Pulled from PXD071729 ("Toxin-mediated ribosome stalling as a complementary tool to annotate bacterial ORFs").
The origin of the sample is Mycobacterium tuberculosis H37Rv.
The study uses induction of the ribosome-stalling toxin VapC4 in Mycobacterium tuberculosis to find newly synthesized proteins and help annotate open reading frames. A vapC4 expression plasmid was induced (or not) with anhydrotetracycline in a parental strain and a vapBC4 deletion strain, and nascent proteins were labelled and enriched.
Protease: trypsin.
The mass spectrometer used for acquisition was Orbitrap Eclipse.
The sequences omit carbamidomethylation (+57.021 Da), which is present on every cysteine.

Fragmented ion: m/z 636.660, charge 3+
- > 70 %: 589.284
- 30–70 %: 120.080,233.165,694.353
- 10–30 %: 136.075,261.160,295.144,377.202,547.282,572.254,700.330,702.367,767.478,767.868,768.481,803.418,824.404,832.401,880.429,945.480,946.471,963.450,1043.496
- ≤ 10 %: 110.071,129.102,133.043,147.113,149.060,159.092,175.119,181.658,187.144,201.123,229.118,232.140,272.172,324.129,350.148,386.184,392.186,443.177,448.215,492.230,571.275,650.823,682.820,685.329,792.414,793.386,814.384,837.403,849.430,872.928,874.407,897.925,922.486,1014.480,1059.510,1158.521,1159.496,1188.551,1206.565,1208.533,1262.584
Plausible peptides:
1) FLLGIGVGHAEM[Oxidation]ISEYR (fairly high)
Explained intensity: 26%; Cleavages seen: 6 of 16; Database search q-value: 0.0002; Organism: Mycobacterium tuberculosis; Measured neutral mass: 1906.958 Da
Matched peaks:
immonium H 110.071
immonium F 120.080
immonium Y 136.075
y1 175.119
a2 233.165
b2 261.160
y12++ 682.820
y14++ 767.868
y15-CH4SO++ 792.414
y6 814.384
y15++ 824.404
y10 1208.533
Looks chimeric with: LFTFHADICTLPDTEK/3 at m/z 636.65, with y1 147.113, y3 377.202, y4 492.230, y5 589.284, y6 702.367, y7 803.418, b7 832.401, b8 945.480, y8 963.450, b10 1206.565, y11 1262.584